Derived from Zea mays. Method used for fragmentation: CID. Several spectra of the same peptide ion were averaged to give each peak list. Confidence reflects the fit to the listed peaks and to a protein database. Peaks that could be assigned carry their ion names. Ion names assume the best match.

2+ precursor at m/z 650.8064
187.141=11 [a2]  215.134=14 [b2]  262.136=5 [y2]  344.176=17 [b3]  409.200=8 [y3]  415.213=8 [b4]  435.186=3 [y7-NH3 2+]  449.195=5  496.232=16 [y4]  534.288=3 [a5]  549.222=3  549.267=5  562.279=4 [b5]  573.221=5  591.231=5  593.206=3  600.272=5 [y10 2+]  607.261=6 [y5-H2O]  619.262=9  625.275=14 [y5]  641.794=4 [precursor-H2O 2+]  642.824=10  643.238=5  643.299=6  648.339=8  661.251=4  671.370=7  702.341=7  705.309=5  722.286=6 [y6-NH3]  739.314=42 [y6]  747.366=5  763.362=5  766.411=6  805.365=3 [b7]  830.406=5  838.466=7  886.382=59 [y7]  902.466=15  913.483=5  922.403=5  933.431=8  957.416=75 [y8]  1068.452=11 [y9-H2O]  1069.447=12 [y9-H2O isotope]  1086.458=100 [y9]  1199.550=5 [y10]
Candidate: TLEAFNESFDK, 99%
Modifications: none
Chemical formula: C58H85N13O21
Stretches of unproven order: D10-K11